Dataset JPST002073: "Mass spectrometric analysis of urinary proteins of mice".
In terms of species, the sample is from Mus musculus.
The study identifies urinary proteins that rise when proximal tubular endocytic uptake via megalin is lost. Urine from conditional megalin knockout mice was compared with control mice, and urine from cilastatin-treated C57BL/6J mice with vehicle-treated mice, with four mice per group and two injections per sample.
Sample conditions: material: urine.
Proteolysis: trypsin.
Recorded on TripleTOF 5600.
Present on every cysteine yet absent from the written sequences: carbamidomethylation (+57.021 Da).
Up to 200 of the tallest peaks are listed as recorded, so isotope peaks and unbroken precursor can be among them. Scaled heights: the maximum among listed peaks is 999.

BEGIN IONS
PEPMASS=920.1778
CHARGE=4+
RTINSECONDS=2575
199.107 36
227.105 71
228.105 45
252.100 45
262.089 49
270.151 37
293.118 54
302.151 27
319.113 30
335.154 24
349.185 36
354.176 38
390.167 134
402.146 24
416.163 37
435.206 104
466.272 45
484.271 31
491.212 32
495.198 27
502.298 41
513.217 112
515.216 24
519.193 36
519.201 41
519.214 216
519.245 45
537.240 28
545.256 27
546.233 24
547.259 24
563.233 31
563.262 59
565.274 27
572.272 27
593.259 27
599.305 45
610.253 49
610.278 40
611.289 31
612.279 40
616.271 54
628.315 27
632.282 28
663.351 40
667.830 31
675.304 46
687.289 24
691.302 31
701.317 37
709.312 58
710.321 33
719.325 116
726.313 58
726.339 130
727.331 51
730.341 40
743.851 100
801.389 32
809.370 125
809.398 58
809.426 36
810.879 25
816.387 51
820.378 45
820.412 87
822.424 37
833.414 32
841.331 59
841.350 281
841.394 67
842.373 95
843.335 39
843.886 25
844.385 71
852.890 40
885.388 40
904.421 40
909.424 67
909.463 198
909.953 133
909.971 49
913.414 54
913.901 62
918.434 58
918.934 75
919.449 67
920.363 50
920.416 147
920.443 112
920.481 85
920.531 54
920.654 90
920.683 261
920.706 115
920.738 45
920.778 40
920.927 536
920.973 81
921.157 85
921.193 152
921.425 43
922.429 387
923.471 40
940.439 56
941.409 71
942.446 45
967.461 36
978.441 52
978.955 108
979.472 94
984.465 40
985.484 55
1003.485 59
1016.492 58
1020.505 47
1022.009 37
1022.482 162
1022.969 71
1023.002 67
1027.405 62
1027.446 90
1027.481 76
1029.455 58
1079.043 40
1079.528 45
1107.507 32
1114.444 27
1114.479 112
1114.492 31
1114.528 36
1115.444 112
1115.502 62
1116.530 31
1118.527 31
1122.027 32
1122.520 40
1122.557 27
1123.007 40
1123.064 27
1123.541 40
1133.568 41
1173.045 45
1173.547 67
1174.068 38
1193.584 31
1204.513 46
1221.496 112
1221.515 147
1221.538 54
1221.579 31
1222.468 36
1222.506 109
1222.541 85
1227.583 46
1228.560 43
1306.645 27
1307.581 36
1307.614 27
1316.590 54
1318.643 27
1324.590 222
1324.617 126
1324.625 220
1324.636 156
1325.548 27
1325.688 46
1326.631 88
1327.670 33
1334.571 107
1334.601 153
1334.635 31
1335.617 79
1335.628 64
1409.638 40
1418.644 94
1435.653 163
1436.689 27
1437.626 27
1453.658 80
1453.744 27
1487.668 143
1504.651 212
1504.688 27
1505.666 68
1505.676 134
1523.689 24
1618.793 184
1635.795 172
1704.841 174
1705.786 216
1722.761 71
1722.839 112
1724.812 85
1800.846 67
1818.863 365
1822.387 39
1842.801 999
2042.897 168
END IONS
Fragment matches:
262.09 b2
349.19 GPPP internal
390.17 PEY internal
416.16 b4
435.21 y3
495.20 b5-H2O
502.30 PPPPI internal
513.22 b5
546.23 y4-NH3
563.26 y4
599.31 PLSSVD internal
610.25 b6
726.31 y5
727.33 y12++
820.41 b8
841.35 y6
913.41 y15-NH3++
978.44 y16++
1027.45 y8
1114.48 y9
1122.03 y19++
1122.52 y19++ isotope
1204.51 b12-NH3
1221.52 b12
1227.58 y10
1307.58 y11-NH3
1316.59 b13-H2O
1324.62 y11
1334.60 b13
1418.64 b14-NH3
1435.65 b14
1453.66 y12
1504.65 b15-H2O
1505.67 b15-H2O isotope
1505.68 b15-NH3
1635.80 b16
1705.79 b17-NH3
1722.76 b17
1818.86 b18-NH3
1842.80 y15
2042.90 y17
Top candidate: TCGPPPPIDNGDITSLSLPEYEPLSSVDYQCQK (confidence 0.99)
Intensity explained: 32%
Cleavages seen: 20 of 32
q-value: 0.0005